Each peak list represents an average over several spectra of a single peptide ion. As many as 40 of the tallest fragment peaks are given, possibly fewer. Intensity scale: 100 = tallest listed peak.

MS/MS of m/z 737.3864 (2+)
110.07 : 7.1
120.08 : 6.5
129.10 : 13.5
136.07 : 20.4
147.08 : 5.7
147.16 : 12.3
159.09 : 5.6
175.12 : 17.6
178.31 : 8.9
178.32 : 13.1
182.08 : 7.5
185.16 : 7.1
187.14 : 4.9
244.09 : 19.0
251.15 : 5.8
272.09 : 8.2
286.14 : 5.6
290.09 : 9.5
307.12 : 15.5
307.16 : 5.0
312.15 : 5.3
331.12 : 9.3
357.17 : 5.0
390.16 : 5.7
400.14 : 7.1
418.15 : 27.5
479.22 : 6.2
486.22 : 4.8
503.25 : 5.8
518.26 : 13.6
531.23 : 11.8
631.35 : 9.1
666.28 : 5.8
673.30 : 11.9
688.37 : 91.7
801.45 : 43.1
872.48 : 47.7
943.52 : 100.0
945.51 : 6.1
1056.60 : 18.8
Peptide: SSDQIAAIGITNQR
Conf.: confident
Next best: n/a
Bonds covered: 9 of 13
Protein's organism: Escherichia coli
Fragment ions: 147.08 -> a2 | 175.12 -> y1 | 244.09 -> int. DQ | 272.09 -> b3-H2O | 290.09 -> b3 | 331.12 -> int. SDQ | 357.17 -> int. DQI | 390.16 -> a4 | 400.14 -> b4-H2O | 418.15 -> b4 | 503.25 -> a5 | 518.26 -> y4 | 531.23 -> b5 | 631.35 -> y5 | 688.37 -> y6 | 801.45 -> y7 | 872.48 -> y8 | 943.52 -> y9 | 1056.60 -> y10

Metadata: The biological material was derived from Escherichia coli. Fragmented by HCD.